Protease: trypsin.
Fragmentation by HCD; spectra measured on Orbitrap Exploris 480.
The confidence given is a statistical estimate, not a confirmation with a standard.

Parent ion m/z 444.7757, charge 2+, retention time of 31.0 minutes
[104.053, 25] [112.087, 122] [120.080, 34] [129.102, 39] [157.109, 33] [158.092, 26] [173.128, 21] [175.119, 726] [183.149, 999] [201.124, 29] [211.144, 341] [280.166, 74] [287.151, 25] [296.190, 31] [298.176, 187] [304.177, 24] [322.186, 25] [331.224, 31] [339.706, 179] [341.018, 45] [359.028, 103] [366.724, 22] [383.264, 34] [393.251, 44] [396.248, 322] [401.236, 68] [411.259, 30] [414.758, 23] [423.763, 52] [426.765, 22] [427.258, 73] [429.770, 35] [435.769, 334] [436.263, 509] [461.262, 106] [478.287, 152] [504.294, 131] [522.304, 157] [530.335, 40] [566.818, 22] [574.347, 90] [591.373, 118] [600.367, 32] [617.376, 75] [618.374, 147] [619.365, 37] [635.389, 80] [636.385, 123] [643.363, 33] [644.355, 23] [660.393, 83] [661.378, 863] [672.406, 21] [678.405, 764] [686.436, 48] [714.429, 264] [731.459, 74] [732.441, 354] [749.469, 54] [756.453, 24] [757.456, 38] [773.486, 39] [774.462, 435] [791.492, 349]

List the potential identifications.
1) PLSIFRR [99%]

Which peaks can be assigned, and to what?
183.149 → a2+
661.378 → y5-NH3+
678.405 → y5+
175.119 → y1+
436.263 → p-NH3++
774.462 → y6-NH3+
791.492 → y6+
211.144 → b2+
435.769 → p-H2O++
396.248 → y6++
714.429 → b6+
298.176 → b3+
339.706 → y5++
478.287 → y3+
504.294 → internal SIFR
112.087 → R-NH3 immonium
591.373 → y4+
461.262 → y3-NH3+
574.347 → y4-NH3+
660.393 → y5-H2O+
280.166 → b3-H2O+
686.436 → a6+
393.251 → b4-H2O+
120.080 → F immonium
383.264 → a4+
157.109 → y1-H2O+
296.190 → y4++
331.224 → y2+
411.259 → b4+
201.124 → internal LS
158.092 → y1-NH3+
304.177 → internal FR
173.128 → internal LS-CO